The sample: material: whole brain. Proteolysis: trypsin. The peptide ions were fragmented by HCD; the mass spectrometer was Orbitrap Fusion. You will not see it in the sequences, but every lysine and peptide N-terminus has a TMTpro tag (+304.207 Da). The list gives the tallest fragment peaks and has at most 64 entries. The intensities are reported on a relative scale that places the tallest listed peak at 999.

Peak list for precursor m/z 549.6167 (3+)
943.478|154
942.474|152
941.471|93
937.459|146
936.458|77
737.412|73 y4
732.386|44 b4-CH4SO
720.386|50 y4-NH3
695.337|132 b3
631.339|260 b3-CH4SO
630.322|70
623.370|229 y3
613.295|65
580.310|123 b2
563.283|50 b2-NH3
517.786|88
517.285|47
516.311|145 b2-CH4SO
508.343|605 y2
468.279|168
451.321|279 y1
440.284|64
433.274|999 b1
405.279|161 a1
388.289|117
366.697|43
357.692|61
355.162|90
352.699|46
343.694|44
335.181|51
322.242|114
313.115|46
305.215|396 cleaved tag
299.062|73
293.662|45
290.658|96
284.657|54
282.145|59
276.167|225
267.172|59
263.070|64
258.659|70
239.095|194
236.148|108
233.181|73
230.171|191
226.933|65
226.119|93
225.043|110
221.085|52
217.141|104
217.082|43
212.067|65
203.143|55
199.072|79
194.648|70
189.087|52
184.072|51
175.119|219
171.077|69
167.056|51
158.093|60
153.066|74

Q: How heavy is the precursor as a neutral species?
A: Computed: 1645.828 Da. Method: (m/z − 1.00728) × 3.

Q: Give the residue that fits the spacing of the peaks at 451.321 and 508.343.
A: They sit 57.022 apart, and that matches glycine (G) (residue mass 57.021).

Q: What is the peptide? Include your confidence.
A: {"QM[Oxidation]DTNNDGK": "confident"}

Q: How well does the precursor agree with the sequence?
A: Referenced to the computed m/z of 549.6148, the error is +3.4 ppm.

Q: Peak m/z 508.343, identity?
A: The peak at m/z 508.343 belongs to y2, i.e. the last 2 residues (GK), charge 1+.

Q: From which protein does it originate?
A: Neuron-specific calcium-binding protein hippocalcin (Hpca, P84076), residues 155 to 163 (shared; other genes: 1).

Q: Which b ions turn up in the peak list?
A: b1, b2 and b3.